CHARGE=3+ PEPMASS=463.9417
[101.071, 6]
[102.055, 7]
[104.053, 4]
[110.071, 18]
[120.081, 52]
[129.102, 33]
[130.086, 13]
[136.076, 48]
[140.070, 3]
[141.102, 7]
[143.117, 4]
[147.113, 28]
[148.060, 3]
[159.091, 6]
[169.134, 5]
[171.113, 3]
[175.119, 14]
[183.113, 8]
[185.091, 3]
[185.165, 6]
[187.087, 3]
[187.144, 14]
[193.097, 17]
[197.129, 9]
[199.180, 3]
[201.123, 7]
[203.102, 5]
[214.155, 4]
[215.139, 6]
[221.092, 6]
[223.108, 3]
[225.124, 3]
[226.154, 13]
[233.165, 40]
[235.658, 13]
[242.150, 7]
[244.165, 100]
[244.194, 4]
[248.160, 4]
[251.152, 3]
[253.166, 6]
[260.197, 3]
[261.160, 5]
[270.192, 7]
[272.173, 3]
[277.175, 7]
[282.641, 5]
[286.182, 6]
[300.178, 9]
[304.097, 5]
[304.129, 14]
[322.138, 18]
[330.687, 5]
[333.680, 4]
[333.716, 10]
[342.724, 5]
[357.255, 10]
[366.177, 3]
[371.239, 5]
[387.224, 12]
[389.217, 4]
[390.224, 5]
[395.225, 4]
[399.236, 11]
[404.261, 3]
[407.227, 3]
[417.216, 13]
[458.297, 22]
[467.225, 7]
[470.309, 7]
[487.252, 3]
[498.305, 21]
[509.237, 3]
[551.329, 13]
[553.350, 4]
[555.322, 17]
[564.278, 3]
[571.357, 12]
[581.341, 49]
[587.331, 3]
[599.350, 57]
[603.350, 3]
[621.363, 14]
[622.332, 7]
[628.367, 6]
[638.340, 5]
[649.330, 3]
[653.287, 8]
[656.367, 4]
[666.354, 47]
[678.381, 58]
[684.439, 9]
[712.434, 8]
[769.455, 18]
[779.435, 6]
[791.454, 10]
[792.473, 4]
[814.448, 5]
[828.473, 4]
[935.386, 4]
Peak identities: y1 = 147.113; y2 = 244.165; y4 = 458.297; y5 = 621.363; y6 = 678.381; b2 = 270.192; b3 = 399.236; b4 = 498.305; b5 = 599.350; b5++ = 300.178; b6 = 712.434; b7 = 769.455; y1-H2O = 129.102; y1-NH3 = 130.086; y2-H2O = 226.154; y5-H2O = 603.350; y6-H2O++ = 330.687; b2-NH3 = 253.166; b5-H2O = 581.341; a3 = 371.239; a4 = 470.309; a5 = 571.357; a6 = 684.439; internal LG-CO = 143.117; internal LG = 171.113; internal VT-H2O = 183.113; internal TL-CO = 187.144; internal GY-CO = 193.097; internal TL-H2O = 197.129; internal VT = 201.123; internal TL = 215.139; internal GY = 221.092; internal GYT-H2O = 304.129; internal GYT = 322.138; imm(E) = 102.055; imm(Y) = 136.076
Assignment: LREVTLGYTLPK (0.99)
PTMs: none
Intensity explained: 58%
Backbone bonds with an ion: 9 of 11

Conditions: The sample under study is from Maribacter sp. MAR_2009_72. Recorded for this sample: strain: MAR_2009_72 (DSM 29384); material: cells; medium: HaHa_100V with 0.3 g/L casamino acids; treatment: galactose; dose: 2 g/L; time: harvest at OD600 0.25. Protein digestion was performed with trypsin. Acquisition details: instrument Q Exactive HF, fragmentation HCD.